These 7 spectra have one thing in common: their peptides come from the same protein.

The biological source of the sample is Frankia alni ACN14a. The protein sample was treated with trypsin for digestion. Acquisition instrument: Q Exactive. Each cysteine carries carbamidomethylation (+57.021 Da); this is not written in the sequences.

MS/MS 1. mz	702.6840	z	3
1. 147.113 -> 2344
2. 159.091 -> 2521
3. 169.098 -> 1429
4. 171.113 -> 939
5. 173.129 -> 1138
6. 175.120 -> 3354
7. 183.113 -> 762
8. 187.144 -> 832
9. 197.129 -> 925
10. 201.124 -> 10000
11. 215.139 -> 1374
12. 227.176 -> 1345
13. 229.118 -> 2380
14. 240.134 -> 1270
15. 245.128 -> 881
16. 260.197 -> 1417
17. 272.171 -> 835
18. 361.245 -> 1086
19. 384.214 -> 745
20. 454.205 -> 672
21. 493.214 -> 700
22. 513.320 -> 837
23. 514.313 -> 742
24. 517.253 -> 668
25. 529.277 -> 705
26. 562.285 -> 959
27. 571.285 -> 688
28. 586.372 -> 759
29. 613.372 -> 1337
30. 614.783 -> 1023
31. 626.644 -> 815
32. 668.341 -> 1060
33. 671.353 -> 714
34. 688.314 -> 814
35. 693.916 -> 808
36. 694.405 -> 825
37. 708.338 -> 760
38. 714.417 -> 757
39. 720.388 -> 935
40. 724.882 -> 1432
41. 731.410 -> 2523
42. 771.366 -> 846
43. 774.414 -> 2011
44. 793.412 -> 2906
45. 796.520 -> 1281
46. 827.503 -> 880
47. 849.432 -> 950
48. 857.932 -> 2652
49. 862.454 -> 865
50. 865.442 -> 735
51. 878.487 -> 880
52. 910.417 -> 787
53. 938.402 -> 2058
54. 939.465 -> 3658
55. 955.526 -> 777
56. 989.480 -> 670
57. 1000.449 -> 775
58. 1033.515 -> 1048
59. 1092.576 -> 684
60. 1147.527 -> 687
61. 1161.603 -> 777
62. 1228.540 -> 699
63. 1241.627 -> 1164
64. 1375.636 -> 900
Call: DLYEHIRDGEFPSWTLK [0.99]
Marked peaks: y1 at 147.113, y2 at 260.197, y3 at 361.245, y6 at 731.410, y7 at 878.487, y11^2+ at 668.341, y12^2+ at 724.882, y13^2+ at 793.412, y14^2+ at 857.932, y15^2+ at 939.465, y15^3+ at 626.644, b2 at 229.118, b6 at 771.366, b10^2+ at 614.783, b11 at 1375.636, b11^2+ at 688.314, a2 at 201.124, int. TL-CO at 187.144, int. TL-H2O at 197.129, int. TL at 215.139, int. FP at 245.128, imm. W at 159.091

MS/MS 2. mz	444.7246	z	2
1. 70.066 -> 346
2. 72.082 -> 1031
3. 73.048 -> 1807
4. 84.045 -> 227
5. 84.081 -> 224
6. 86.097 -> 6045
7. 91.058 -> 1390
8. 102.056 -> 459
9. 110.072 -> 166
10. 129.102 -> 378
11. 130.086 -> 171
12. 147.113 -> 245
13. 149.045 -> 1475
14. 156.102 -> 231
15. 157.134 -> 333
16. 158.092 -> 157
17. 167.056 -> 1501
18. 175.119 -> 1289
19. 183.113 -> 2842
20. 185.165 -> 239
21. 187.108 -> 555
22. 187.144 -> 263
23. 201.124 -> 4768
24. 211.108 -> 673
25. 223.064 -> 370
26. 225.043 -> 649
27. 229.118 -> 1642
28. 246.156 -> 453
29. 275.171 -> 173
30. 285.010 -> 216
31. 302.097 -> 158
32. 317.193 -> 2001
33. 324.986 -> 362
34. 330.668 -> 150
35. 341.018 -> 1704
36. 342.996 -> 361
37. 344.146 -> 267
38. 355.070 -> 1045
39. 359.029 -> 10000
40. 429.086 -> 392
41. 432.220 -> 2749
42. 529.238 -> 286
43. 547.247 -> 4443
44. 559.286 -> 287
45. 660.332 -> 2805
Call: EVLDDAAR [0.99]
Marked peaks: y1 at 175.119, y2 at 246.156, y3 at 317.193, y4 at 432.220, y5 at 547.247, y6 at 660.332, y6^2+ at 330.668, b2 at 229.118, y1-NH3 at 158.092, y5-H2O at 529.238, b2-H2O at 211.108, a1 at 102.056, a2 at 201.124, int. DDA at 302.097, int. LDD at 344.146, imm. V at 72.082, imm. E-H2O at 84.045, imm. L/I at 86.097

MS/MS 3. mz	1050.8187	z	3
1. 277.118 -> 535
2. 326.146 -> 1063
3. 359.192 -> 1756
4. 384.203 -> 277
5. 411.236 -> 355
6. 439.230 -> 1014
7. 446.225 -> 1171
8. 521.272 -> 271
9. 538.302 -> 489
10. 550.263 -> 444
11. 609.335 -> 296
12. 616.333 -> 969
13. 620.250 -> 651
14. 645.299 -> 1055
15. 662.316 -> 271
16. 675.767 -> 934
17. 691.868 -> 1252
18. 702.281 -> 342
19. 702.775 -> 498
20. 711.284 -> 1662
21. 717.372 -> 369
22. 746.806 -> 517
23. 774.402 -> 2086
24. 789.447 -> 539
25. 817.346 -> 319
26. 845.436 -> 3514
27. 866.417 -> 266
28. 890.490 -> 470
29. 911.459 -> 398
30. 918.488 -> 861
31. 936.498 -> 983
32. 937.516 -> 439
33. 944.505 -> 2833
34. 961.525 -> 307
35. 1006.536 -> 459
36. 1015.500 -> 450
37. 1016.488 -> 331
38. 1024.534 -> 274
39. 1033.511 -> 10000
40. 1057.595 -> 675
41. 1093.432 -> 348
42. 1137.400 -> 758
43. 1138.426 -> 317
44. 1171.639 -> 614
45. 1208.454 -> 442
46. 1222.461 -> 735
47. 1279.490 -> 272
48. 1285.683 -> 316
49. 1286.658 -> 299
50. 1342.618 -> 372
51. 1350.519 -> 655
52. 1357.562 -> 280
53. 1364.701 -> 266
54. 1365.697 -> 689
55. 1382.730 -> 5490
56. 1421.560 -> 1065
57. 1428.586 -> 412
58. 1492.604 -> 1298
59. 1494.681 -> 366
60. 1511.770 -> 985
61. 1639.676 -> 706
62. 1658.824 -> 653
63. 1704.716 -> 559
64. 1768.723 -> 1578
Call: NVSDYHTEM[+15.9949]EQAAFEPNNLVAGTGLSPDK [0.99]
Marked peaks: y3 at 359.192, y4 at 446.225, y6 at 616.333, y7 at 717.372, y8 at 774.402, y9 at 845.436, y10 at 944.505, y11 at 1057.595, y12 at 1171.639, y13 at 1285.683, y14 at 1382.730, y14^2+ at 691.868, y15 at 1511.770, y16 at 1658.824, b7 at 817.346, b9 at 1093.432, b10 at 1222.461, b11 at 1350.519, b11^2+ at 675.767, b12 at 1421.560, b12^2+ at 711.284, b13 at 1492.604, b13^2+ at 746.806, b14 at 1639.676, b15 at 1768.723, y14-H2O at 1364.701, y14-NH3 at 1365.697, b12-CH4SO at 1357.562, b12-H2O^2+ at 702.281, b12-NH3^2+ at 702.775, b15-CH4SO at 1704.716, int. FE at 277.118, int. PNN at 326.146, int. PNNL at 439.230, int. PNNLV at 538.302, int. PNNLVA at 609.335

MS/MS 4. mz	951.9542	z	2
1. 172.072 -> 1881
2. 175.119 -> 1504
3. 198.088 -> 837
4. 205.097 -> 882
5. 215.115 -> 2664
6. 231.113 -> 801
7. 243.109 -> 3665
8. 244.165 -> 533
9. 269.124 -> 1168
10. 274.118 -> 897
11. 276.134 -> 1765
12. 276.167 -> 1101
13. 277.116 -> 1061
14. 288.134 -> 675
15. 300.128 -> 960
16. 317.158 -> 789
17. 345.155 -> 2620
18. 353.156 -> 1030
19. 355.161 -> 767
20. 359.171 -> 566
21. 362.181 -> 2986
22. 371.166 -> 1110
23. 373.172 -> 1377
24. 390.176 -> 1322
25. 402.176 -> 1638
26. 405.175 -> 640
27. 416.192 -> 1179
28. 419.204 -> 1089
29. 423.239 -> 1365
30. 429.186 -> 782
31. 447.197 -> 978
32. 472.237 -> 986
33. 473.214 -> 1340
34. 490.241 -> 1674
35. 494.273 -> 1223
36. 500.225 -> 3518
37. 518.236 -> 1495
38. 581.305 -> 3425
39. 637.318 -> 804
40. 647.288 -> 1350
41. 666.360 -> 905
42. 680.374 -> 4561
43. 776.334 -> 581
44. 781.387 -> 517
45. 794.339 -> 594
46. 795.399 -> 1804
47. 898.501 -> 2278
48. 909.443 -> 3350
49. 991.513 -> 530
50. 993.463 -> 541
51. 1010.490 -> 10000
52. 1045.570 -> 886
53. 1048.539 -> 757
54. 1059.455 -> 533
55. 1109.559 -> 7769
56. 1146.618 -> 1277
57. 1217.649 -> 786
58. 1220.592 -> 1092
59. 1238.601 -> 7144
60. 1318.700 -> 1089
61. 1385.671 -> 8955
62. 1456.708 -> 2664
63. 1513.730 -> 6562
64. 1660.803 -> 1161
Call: GGGAFGAFEVTNDVSAFTR [0.99]
Marked peaks: y1 at 175.119, y2 at 276.167, y3 at 423.239, y4 at 494.273, y5 at 581.305, y6 at 680.374, y7 at 795.399, y8 at 909.443, y9 at 1010.490, y10 at 1109.559, y11 at 1238.601, y12 at 1385.671, y13 at 1456.708, y14 at 1513.730, y15 at 1660.803, b3 at 172.072, b4 at 243.109, b5 at 390.176, b6 at 447.197, b7 at 518.236, y9-NH3 at 993.463, y11-H2O at 1220.592, b6-H2O at 429.186, b7-H2O at 500.225, b8-H2O at 647.288, b9-H2O at 776.334, a4 at 215.115, a5 at 362.181, a6 at 419.204, a7 at 490.241, int. FG at 205.097, int. GAF at 276.134, int. FE at 277.116, int. DVSA at 373.172, int. GAFE at 405.175

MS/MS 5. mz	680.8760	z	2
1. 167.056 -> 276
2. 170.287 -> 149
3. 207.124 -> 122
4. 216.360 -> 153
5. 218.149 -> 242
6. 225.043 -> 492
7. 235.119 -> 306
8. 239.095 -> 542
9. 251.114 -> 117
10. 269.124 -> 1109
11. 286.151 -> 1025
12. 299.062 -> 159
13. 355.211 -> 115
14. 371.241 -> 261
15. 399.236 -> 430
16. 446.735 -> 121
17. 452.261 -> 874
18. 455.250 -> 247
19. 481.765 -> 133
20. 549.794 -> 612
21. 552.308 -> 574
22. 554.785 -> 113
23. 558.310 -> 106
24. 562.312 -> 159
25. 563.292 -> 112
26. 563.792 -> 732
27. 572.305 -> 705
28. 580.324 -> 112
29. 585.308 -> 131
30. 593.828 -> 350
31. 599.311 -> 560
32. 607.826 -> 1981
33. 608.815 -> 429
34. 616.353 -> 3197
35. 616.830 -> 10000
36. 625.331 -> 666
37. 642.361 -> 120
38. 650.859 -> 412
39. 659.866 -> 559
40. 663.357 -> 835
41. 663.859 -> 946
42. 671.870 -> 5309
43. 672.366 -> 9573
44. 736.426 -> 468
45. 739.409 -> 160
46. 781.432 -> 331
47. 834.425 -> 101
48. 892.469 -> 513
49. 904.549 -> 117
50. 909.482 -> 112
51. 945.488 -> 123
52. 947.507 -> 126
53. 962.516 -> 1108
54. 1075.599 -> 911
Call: ERIPERQPHAK [0.99]
Marked peaks: y2 at 218.149, y3 at 355.211, y4 at 452.261, y5 at 580.324, y6 at 736.426, y8 at 962.516, y8^2+ at 481.765, y9 at 1075.599, y10^2+ at 616.353, b2 at 286.151, b3 at 399.236, b5 at 625.331, b6 at 781.432, b7 at 909.482, b7^2+ at 455.250, b9^2+ at 572.305, b10^2+ at 607.826, y5-NH3 at 563.292, y8-NH3 at 945.488, b2-NH3 at 269.124, b7-NH3 at 892.469, b7-NH3^2+ at 446.735, b9-NH3^2+ at 563.792, b10-NH3^2+ at 599.311, a3 at 371.241, prec-H2O^2+ at 671.870, prec-NH3^2+ at 672.366, int. PH-CO at 207.124, int. PH at 235.119

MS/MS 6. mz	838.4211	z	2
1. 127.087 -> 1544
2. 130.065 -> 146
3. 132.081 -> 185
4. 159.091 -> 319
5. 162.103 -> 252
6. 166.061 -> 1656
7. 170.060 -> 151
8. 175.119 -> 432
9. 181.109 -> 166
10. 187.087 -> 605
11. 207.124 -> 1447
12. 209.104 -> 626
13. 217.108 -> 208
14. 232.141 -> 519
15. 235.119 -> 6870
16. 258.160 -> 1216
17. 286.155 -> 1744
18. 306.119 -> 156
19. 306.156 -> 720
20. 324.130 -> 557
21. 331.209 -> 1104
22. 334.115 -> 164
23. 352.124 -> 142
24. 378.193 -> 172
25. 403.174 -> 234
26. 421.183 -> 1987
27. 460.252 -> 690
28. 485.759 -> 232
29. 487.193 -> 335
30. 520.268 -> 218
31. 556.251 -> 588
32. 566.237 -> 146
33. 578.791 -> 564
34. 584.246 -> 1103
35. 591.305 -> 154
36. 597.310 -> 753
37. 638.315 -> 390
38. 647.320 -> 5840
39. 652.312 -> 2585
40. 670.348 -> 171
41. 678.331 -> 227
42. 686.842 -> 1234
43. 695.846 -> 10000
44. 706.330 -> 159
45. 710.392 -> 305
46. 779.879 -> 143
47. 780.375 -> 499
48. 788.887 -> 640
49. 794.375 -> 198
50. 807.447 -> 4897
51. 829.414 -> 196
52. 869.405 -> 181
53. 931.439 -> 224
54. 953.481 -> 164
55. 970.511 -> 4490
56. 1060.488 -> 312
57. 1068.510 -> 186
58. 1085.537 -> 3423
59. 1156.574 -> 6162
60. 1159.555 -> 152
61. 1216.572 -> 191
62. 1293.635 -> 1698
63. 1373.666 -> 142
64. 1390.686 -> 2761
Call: VWPHADYPLHEVGR [0.99]
Marked peaks: y1 at 175.119, y2 at 232.141, y3 at 331.209, y4 at 460.252, y5 at 597.310, y6 at 710.392, y7 at 807.447, y8 at 970.511, y8^2+ at 485.759, y9 at 1085.537, y10 at 1156.574, y10^2+ at 578.791, y11 at 1293.635, y11^2+ at 647.320, y12 at 1390.686, y12^2+ at 695.846, y13^2+ at 788.887, b2 at 286.155, b4 at 520.268, b5 at 591.305, b6 at 706.330, y8-NH3 at 953.481, y9-NH3 at 1068.510, y11-H2O^2+ at 638.315, y12-NH3 at 1373.666, y12-H2O^2+ at 686.842, y13-H2O^2+ at 779.879, y13-NH3^2+ at 780.375, a2 at 258.160, prec-H2O^2+ at 829.414, int. HA-CO at 181.109, int. PH-CO at 207.124, int. HA at 209.104, int. PH at 235.119, int. PHA at 306.156, int. HAD at 324.130, int. PHAD at 421.183, int. HADY at 487.193, int. PHADY at 584.246, imm. W at 159.091

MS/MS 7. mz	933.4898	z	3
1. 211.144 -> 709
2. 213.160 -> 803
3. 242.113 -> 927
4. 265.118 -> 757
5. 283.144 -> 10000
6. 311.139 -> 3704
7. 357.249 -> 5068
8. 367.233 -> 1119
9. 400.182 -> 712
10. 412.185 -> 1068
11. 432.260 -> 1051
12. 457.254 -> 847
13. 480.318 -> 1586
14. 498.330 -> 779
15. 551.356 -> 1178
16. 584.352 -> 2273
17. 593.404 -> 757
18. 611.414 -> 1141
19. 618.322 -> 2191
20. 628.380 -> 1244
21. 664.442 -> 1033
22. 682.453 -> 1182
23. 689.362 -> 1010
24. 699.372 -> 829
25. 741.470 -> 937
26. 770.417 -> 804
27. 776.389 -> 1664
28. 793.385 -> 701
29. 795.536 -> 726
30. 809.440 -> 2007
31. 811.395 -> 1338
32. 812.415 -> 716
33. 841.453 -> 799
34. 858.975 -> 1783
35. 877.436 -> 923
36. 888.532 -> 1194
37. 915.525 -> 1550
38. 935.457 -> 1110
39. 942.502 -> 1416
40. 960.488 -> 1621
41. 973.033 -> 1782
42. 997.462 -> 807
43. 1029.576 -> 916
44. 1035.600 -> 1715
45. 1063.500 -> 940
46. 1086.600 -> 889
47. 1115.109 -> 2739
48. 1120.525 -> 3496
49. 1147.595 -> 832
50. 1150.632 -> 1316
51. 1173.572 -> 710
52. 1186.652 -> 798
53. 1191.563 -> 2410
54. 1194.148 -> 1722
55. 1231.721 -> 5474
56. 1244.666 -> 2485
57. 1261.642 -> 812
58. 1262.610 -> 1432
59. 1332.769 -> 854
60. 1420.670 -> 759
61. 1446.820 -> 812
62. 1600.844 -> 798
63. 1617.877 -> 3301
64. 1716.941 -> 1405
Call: FYTSAGNLDIVGNNTPVFFIRDPLK [0.99]
Marked peaks: y3 at 357.249, y5 at 628.380, y6 at 741.470, y7 at 888.532, y8 at 1035.600, y10 at 1231.721, y11 at 1332.769, y12 at 1446.820, y14 at 1617.877, y14^2+ at 809.440, y15 at 1716.941, y15^2+ at 858.975, y16^2+ at 915.525, y17^2+ at 973.033, y18^2+ at 1029.576, y19^2+ at 1086.600, y20^2+ at 1115.109, y21^2+ at 1150.632, y22^2+ at 1194.148, y23^2+ at 1244.666, b2 at 311.139, b3 at 412.185, y14-NH3 at 1600.844, b23-NH3^2+ at 1261.642, a2 at 283.144, int. PL at 211.144, int. IV at 213.160, int. YT at 265.118, int. GNLD at 400.182

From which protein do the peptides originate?
Catalase (katA, Q0RKZ4).

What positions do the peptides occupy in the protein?
ERIPERQPHAK (55-65), GGGAFGAFEVTNDVSAFTR (66-84), FYTSAGNLDIVGNNTPVFFIRDPLK (123-147), DLYEHIRDGEFPSWTLK (251-267), VWPHADYPLHEVGR (289-302), NVSDYHTEMEQAAFEPNNLVAGTGLSPDK (308-336), EVLDDAAR (438-445).

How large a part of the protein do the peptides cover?
123 of 513 residues; coverage 24%.